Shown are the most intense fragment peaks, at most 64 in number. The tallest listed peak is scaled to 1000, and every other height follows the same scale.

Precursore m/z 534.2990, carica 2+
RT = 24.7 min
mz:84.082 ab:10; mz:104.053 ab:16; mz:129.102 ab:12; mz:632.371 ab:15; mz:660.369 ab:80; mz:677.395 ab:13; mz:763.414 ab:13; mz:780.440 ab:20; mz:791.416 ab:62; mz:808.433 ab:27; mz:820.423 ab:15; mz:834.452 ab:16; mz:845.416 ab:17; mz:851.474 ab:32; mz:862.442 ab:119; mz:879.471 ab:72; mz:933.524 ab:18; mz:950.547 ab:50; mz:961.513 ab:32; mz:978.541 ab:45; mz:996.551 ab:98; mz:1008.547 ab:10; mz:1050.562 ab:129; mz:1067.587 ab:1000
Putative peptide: RLRNHMAVA
Estimated confidence: very strong, 99%
Monoisotopic mass: 1066.5818 Da | Precursor error: +1.5 ppm | Explained intensity: 82% | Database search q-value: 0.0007 | Protein: Cytochrome c oxidase subunit 6C (COX6C, P09669) | Location: 18-26 | Organism: Homo sapiens | Precursor neutral mass: 1066.583 Da
Peak annotations: imm. M 104.053 | b5-NH3 660.369 | b5 677.395 | a6 780.440 | b6-NH3 791.416 | b6 808.433 | a7 851.474 | b7-NH3 862.442 | b7 879.471 | a8 950.547 | b8-NH3 961.513 | b8 978.541 | prec 1067.587

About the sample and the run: Sample from Homo sapiens. Sample details: extract: MHC class I immunoprecipitated peptides. The peptides went into the measurement without being digested by a protease. The instrument used was orbitrap.